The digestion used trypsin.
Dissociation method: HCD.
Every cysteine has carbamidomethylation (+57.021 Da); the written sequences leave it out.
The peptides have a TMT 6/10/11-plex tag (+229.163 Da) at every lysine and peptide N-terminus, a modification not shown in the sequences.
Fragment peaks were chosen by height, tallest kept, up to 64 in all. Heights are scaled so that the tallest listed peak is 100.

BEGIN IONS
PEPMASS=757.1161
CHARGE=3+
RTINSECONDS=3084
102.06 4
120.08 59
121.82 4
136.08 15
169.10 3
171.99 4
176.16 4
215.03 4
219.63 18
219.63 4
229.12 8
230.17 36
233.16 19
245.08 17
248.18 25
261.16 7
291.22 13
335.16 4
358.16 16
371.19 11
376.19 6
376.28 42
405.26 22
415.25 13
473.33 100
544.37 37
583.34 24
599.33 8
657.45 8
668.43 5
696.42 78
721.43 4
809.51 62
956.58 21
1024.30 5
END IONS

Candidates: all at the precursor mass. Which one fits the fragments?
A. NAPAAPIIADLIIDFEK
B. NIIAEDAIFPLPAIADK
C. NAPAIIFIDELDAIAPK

Answer: C

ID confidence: very high
Annotation:
m/z 376.28: y1
m/z 473.33: y2
m/z 544.37: y3
m/z 657.45: y4
m/z 415.25: b2
m/z 583.34: b4
m/z 696.42: b5
m/z 809.51: b6
m/z 956.58: b7
m/z 668.43: a5
m/z 169.10: internal-AP
m/z 229.12: internal-ID
m/z 233.16: internal-IF-CO
m/z 245.08: internal-DE
m/z 261.16: internal-IF
m/z 358.16: internal-IDE
m/z 371.19: internal-DAIA
m/z 376.19: internal-FID
m/z 102.06: imm(E)
m/z 120.08: imm(F)
m/z 230.17: tag ion